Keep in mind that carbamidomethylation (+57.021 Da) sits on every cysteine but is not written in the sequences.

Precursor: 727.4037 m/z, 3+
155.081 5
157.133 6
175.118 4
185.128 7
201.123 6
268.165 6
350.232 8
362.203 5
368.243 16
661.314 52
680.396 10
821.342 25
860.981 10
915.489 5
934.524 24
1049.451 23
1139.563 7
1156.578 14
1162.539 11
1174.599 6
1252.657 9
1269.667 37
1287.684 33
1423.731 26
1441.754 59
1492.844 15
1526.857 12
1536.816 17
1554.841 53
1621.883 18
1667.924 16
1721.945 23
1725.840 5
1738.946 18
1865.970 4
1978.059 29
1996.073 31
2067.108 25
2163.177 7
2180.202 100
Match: LAQFVEHWK(+42.01)ELKQLAAAR
Assignment confidence: 20%
Alternatives: LAQFVEHWKELK(+42.01)QLAAAR (10%); other (70%)
Positional isomers that this scan does not fully resolve.
Ions assigned for the leading candidate: 157.133 (a_2+); 175.118 (y_1+); 185.128 (b_2+); 860.981 (y_14++); 934.524 (y_15++); 1423.731 (b_11+); 1492.844 (y_12+); 1621.883 (y_13+); 1978.059 (y_16-H2O+); 1996.073 (y_16+); 2067.108 (y_17+); 2180.202 (precursor+)

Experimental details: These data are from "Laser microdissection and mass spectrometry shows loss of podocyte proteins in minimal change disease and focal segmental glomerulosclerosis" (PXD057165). The sample was sourced from Homo sapiens. Observational proteomic study comparing podocyte proteins in laser-microdissected glomeruli from kidney biopsies of adults with minimal change disease and primary focal segmental glomerulosclerosis against membranous nephropathy (proteinuric control) and time-zero kidney transplant biopsies (nonproteinuric control). Each case was processed and analysed separately by label-free LC-MS/MS. Sample details: material: kidney glomeruli (laser-microdissected, FFPE biopsy); clinical group: membranous nephropathy. The protease used was trypsin. Run on Q Exactive.